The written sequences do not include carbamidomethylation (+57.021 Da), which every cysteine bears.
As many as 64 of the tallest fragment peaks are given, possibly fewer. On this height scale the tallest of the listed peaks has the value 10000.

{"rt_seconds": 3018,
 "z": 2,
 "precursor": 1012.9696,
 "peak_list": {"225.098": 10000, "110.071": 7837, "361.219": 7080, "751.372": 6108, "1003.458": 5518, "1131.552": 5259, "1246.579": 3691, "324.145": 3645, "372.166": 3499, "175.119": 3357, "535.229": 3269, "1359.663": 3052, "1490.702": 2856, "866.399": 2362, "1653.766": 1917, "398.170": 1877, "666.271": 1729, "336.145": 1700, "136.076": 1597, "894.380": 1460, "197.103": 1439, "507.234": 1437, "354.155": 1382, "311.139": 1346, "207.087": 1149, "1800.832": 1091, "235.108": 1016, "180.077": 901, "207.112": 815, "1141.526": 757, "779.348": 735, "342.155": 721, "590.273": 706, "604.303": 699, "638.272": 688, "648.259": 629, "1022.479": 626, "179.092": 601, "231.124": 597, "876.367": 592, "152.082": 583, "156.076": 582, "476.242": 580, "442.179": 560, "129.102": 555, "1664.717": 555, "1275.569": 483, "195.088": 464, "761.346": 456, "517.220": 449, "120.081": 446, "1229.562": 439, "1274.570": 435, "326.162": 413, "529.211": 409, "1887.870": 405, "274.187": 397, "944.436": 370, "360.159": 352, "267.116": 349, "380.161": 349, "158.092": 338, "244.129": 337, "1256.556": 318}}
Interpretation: HSFYMLDKHDFQDSVR - confident, 99%
Calculated monoisotopic mass: 2023.9210 Da
Mass error: +1.8 ppm
Backbone bonds with an ion: 15 of 15
Protein: Integrin alpha-1 (ITGA1, P56199)
Residues: 759-774
Measured neutral mass: 2023.925 Da
Residues the ladder does not order: none
Interpreted peaks:
m/z 175.119: y1 +R
m/z 274.187: y2 +V
m/z 361.219: y3 +S
m/z 476.242: y4 +D
m/z 604.303: y5 +Q
m/z 751.372: y6 +F
m/z 866.399: y7 +D
m/z 1003.458: y8 +H
m/z 1131.552: y9 +K
m/z 1246.579: y10 +D
m/z 1359.663: y11 +L
m/z 1490.702: y12 +M
m/z 1653.766: y13 +Y
m/z 1800.832: y14 +F
m/z 1887.870: y15 +S
m/z 944.436: y15++
m/z 225.098: b2 +HS
m/z 372.166: b3 +F
m/z 535.229: b4 +Y
m/z 666.271: b5 +M
m/z 779.348: b6 +L
m/z 894.380: b7 +D
m/z 1022.479: b8 +K
m/z 1274.570: b10 +HD
m/z 1664.717: b13 +FQD
m/z 158.092: y1-NH3
m/z 1229.562: y10-NH3
m/z 207.087: b2-H2O
m/z 354.155: b3-H2O
m/z 517.220: b4-H2O
m/z 648.259: b5-H2O
m/z 761.346: b6-H2O
m/z 1141.526: b9-H2O
m/z 1256.556: b10-H2O
m/z 197.103: a2
m/z 507.234: a4
m/z 638.272: a5
m/z 207.112: int SF-CO
m/z 235.108: int SF
m/z 244.129: int DK
m/z 311.139: int FY
m/z 360.159: int MLD
m/z 380.161: int SFY-H2O
m/z 398.170: int SFY
m/z 442.179: int FYM
m/z 529.211: int SFYM
m/z 110.071: immonium H
m/z 120.081: immonium F
m/z 136.076: immonium Y
m/z 1275.569: b10 13C

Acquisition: Derived from Homo sapiens. Recorded for this sample: clinical group: histologically normal; time: adult; material: rectum; extract: basic reversed-phase peptide fractionation; method: basic reversed-phase fractionation, LTQ Orbitrap Elite; fraction: 14. Digested with trypsin. Fragmentation: HCD.